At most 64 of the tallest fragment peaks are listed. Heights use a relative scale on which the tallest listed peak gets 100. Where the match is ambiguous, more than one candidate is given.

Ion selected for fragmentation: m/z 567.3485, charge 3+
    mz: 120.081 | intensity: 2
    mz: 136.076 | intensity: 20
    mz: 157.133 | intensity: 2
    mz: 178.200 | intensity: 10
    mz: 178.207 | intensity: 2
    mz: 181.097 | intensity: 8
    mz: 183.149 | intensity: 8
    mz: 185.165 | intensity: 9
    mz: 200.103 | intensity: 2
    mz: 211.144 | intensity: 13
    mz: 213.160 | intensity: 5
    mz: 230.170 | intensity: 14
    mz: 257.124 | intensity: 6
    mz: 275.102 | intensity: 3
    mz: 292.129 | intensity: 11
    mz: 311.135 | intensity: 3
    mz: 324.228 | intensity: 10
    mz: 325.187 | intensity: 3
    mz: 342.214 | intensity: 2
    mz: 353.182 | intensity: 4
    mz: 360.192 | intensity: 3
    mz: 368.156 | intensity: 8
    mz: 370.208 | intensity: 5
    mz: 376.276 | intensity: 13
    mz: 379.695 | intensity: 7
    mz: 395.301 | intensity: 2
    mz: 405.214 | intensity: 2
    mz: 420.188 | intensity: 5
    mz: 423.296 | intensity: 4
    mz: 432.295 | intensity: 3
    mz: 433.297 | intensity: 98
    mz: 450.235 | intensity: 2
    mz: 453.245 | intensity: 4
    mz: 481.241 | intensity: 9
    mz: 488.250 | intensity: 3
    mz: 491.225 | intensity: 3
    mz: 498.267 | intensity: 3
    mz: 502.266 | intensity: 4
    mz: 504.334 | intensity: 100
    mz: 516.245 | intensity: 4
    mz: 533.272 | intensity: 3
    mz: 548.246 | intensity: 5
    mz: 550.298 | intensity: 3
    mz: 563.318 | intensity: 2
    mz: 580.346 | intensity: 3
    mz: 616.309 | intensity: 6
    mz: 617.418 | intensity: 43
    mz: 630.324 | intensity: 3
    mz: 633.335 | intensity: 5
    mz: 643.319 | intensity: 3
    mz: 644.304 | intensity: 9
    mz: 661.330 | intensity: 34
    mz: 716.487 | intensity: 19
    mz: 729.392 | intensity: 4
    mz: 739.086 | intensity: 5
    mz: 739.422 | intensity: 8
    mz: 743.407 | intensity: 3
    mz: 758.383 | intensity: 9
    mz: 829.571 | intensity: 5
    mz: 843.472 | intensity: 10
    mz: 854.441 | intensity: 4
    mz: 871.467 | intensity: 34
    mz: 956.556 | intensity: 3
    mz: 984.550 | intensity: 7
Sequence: YQQAGLPLIVLAGK(tmt)
ID confidence: confident, 99%
Modified residues: a TMT 6/10/11-plex tag on K14
Monoisotopic mass: 1699.0235 Da
Precursor error: +0.1 ppm
Cleavages seen: 12 of 13
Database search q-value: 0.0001
Species: Mus musculus
Measured neutral mass: 1699.024 Da
Residues whose order the peaks leave open: Y1-Q2
Peak assignments: {"376.276": "y1", "433.297": "y2", "504.334": "y3", "617.418": "y4", "716.487": "y5", "829.571": "y6", "292.129": "b2", "420.188": "b3", "491.225": "b4", "548.246": "b5", "661.330": "b6", "758.383": "b7", "871.467": "b8", "984.550": "b9", "275.102": "b2-NH3", "643.319": "b6-H2O", "644.304": "b6-NH3", "854.441": "b8-NH3", "633.335": "a6", "843.472": "a8", "956.556": "a9", "183.149": "LP-CO internal", "185.165": "IV-CO internal", "200.103": "QA internal", "211.144": "LP internal", "213.160": "IV internal", "257.124": "QQ internal", "324.228": "LPL internal", "370.208": "QAGL internal", "423.296": "PLIV internal", "136.076": "immonium Y", "230.170": "whole tag"}

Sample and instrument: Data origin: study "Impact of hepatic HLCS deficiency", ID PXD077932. The biological material was derived from Mus musculus. Sample conditions: run type: fraction series; material: liver; genotype: Hlcs floxed; time: 24 h fasted; tmt mix: eGFP-injected control and iCre-injected Hlcs liver knockout; fraction: 11. Digestion: trypsin. Instrument: Orbitrap Fusion Lumos (fragmentation by HCD).